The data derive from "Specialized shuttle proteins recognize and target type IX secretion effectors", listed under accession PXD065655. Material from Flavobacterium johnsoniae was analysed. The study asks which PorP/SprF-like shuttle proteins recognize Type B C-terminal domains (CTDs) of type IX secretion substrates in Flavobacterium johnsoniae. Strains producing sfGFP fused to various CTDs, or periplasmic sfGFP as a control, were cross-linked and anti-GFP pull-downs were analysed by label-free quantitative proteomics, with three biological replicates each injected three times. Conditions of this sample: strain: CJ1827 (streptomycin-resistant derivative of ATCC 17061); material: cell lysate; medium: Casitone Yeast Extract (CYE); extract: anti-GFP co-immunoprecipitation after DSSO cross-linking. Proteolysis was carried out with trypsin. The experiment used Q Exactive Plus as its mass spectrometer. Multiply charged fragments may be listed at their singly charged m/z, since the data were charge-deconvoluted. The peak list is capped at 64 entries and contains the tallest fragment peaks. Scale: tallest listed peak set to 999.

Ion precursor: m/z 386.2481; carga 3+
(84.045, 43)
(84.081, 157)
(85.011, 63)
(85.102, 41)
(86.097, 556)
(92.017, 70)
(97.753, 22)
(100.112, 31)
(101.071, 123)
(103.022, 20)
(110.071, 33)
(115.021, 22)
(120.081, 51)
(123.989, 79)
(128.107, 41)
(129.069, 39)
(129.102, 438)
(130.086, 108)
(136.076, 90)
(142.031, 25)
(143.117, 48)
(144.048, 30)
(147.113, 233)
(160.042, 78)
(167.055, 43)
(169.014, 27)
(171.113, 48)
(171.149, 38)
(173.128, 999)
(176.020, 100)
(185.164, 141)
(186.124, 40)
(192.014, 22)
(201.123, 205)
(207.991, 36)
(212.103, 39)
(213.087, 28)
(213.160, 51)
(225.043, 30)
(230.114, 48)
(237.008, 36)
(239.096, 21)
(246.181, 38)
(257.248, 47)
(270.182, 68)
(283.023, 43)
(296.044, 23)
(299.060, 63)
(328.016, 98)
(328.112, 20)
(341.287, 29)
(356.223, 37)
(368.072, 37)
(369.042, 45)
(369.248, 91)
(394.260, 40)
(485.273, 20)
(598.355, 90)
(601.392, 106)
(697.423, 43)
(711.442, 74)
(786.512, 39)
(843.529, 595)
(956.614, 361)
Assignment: TVLGGKIEIVK (confidence 0.99)
Chemical formula: C53H97N13O15 | Monoisotopic mass: 1155.7227 Da | Precursor mass error: -0.2 ppm | Intensity explained: 67% | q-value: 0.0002 | Organism: Flavobacterium johnsoniae | Residues whose order the peaks leave open: T1-V2, G5-K6, I7-I9
Interpreted peaks: 147.113: y1; 246.181: y2; 601.392: y5; 786.512: y7; 843.529: y8; 956.614: y9; 201.123: b2; 129.102: y1-H2O; 130.086: y1-NH3; 173.128: a2; 143.117: int(LG-CO); 171.113: int(LG); 185.164: int(VL-CO); 186.124: int(GK); 213.160: int(VL); 270.182: int(VLG); 84.045: imm. E-H2O; 84.081: imm. K-NH3; 86.097: imm. L/I